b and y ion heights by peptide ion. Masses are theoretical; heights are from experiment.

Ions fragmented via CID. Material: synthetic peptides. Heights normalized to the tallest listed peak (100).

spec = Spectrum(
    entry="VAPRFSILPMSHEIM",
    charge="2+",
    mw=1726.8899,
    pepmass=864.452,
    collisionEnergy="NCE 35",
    mz=[263.14,268.17,386.23,392.18,424.27,479.23,491.30,529.24,535.77,556.82,571.34,579.29,600.33,616.28,652.82,658.37,668.86,733.38,747.32,771.45,779.40,789.93,814.92,844.37,884.54,957.45,981.59,1070.54,1112.63,1157.57,1199.66,1304.64,1336.72,1460.74,1465.76,1557.79,1628.83],
    intensity=[1,1,1,1,1,1,1,2,1,1,1,1,1,2,1,1,9,100,1,11,23,69,2,27,45,7,1,1,9,1,8,1,2,1,1,1,1],
    ann=["y2","b3","b7++","y3","b4","y8++","b9++","y4","y9++","b10++","b5","y10++","b11++","y5","y11++","b6","b12++","b13++","y6","b7","y13++","b14++","y14++","y7","b8","y8","b9","y9","b10","y10","b11","y11","b12","y12","b13","y13","y14"]
)

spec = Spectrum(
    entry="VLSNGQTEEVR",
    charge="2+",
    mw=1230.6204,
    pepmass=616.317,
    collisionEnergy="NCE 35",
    mz=[175.12,213.16,274.19,300.19,317.16,381.19,403.23,409.70,414.23,466.73,471.26,510.24,532.27,566.78,599.31,633.32,700.36,761.38,818.40,829.41,932.44,958.45,1019.48,1057.52,1132.56],
    intensity=[3,10,7,5,1,1,10,1,4,1,2,43,11,16,100,20,4,9,21,3,17,5,63,4,1],
    ann=["y1","b2","y2","b3","y5++","y6++","y3","y7++","b4","y8++","b5","y9++","y4","y10++","b6","y5","b7","y6","y7","b8","y8","b9","y9","b10","y10"]
)

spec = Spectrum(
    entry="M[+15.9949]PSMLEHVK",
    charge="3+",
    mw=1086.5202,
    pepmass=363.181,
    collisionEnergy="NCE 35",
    mz=[123.59,147.11,192.12,245.10,246.18,256.64,313.19,332.13,383.24,421.68,422.22,463.17,470.75,471.21,512.28,576.25,625.37,705.29,756.41,842.35,843.44],
    intensity=[1,94,5,11,56,9,28,9,13,10,32,16,100,100,14,5,7,2,3,1,1],
    ann=["y2++","y1","y3++","b2","y2","y4++","y5++","b3","y3","b7++","y7++","b4","y8++","b8++","y4","b5","y5","b6","y6","b7","y7"]
)

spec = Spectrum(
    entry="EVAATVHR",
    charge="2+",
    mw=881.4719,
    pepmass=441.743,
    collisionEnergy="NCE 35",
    mz=[175.12,229.12,256.65,292.17,300.16,312.18,327.69,371.19,377.22,411.25,472.24,512.29,571.31,583.33,654.37,708.37,753.44],
    intensity=[19,18,3,9,11,28,66,8,16,32,4,55,4,37,100,11,1],
    ann=["y1","b2","y4++","y5++","b3","y2","y6++","b4","y7++","y3","b5","y4","b6","y5","y6","b7","y7"]
)

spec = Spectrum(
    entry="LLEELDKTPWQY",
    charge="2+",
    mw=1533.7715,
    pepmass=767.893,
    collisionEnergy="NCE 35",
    mz=[227.18,310.14,356.22,421.24,469.22,471.76,485.26,496.22,520.29,525.77,590.29,593.27,598.34,613.33,654.81,677.36,694.32,711.35,713.37,822.41,841.47,937.44,942.51,1039.57,1050.53,1179.57,1225.65,1308.61,1353.70],
    intensity=[2,10,5,1,2,1,14,4,1,1,1,67,19,10,8,82,33,1,21,18,29,42,100,4,15,8,32,7,1],
    ann=["b2","y2","b3","b7++","y7++","b8++","b4","y3","b9++","y8++","y9++","y4","b5","b10++","y10++","b11++","y5","y11++","b6","y6","b7","y7","b8","b9","y8","y9","b10","y10","b11"]
)

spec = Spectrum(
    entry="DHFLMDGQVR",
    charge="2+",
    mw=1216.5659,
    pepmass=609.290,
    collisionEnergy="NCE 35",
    mz=[175.12,253.09,274.19,380.16,400.16,402.25,459.27,472.70,483.25,513.25,551.78,574.29,644.29,705.33,759.31,816.33,818.42,944.39,965.49,1043.46,1102.55],
    intensity=[2,59,3,1,65,2,37,1,1,31,40,33,14,71,23,4,89,4,100,7,1],
    ann=["y1","b2","y2","b6++","b3","y3","y4","b8++","y8++","b4","y9++","y5","b5","y6","b6","b7","y7","b8","y8","b9","y9"]
)